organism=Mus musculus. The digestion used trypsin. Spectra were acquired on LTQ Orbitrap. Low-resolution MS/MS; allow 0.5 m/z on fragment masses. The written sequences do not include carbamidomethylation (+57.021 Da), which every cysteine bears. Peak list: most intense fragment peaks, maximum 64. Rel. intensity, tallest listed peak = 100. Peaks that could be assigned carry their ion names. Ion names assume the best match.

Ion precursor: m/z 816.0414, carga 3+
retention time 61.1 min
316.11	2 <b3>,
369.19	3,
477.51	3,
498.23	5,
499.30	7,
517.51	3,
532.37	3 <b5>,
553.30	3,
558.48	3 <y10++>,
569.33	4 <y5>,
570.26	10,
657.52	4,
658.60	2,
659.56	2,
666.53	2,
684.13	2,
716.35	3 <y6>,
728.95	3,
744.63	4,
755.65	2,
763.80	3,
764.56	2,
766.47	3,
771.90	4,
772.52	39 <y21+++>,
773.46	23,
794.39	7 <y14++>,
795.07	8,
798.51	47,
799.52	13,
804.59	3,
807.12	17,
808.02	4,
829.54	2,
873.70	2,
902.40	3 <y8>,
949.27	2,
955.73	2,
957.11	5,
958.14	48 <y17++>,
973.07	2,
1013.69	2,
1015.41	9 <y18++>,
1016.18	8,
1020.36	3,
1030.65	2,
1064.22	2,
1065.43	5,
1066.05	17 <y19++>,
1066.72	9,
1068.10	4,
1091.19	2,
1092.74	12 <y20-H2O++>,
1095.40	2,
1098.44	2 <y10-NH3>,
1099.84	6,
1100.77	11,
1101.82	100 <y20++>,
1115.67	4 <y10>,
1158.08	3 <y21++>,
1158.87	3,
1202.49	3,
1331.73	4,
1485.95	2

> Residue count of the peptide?
22 amino acid residues.

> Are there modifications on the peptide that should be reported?
The answer is yes: a heavy SILAC label on K22.

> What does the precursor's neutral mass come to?
In daltons, 2445.102, from (m/z − 1.00728) × 3.

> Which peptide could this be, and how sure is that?
MIATDPDDTHAYNVADFESLSK[Label:13C(6)]
Est. probability: 0.99

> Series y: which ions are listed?
y5, y6, y8, y10, y14, y17, y18, y19, y20 and y21.

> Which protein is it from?
Collagen alpha-1(XII) chain (Col12a1, Q60847), residues 1345 to 1366.

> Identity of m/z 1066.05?
Identity of m/z 1066.05: y19++ - the last 19 residues (TDPDDTHAYNVADFESLSK), charge 2+.